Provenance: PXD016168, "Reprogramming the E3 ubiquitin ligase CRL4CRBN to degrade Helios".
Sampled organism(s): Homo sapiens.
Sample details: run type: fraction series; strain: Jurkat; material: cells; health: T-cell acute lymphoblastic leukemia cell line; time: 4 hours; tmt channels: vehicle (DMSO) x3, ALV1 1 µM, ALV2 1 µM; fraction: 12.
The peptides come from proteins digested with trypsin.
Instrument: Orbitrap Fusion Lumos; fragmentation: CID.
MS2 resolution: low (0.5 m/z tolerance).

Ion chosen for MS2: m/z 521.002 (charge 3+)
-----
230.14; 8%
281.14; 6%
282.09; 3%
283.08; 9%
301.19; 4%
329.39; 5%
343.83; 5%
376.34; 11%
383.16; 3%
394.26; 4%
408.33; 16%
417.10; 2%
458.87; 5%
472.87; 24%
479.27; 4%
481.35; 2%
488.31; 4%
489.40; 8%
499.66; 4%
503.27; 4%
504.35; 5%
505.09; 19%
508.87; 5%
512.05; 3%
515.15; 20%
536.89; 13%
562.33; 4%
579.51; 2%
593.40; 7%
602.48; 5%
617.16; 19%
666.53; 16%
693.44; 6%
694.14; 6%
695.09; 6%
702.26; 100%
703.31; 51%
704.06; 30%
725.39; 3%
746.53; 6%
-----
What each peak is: 329.39 b1, 343.83 b2^2+, 376.34 y1, 408.33 b3^2+, 472.87 b4^2+, 489.40 y2, 515.15 prec-18^3+, 536.89 b5^2+, 593.40 b6^2+, 617.16 y6^2+, 746.53 y4
ID: [TMT6plex]-VK[TMT6plex]EEQLK[TMT6plex]
Confidence: near certain
Calculated mass: 1559.9855 Da | Intensity explained: 29% | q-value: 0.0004 | Stretches of unproven order: none